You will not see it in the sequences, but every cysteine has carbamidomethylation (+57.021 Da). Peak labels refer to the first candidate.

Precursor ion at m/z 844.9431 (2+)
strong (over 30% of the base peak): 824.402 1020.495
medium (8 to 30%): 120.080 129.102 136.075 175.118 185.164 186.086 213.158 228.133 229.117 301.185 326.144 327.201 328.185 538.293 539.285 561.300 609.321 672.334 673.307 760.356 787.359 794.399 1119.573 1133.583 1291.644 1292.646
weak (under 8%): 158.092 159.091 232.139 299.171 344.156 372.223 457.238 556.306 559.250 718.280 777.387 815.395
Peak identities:
y5 609.321
y7 +GQ 794.399
y9 +PE 1020.495
y10 +I 1133.583
y12 +SA 1291.644
b2 +VL 213.158
b3 +N 327.201
b6 +ASA 556.306
y1-18 129.102
b6-18 538.293
b6-17 539.285
a2 185.164
internal-NA-28 158.092
internal-NA 186.086
internal-LN 228.133
internal-ID 229.117
internal-LNA 299.171
internal-NASA 344.156
internal-PEGQF 559.250
internal-PEGQFI 672.334
immonium F 120.080
y12 13C 1292.646
Ranking:
* VLNASAIPEGQFIDSK: probable, 90%
Molecular formula: C75H121N19O25
Precursor mass error: -3.8 ppm
Residues the ladder does not order: V1-L2, S5-A6, P8-E9, G10-Q11, F12-K16

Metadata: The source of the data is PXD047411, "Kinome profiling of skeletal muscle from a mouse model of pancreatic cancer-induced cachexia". Material from Mus musculus was analysed. Proteins were digested with trypsin. Acquisition: HCD on Q Exactive HF.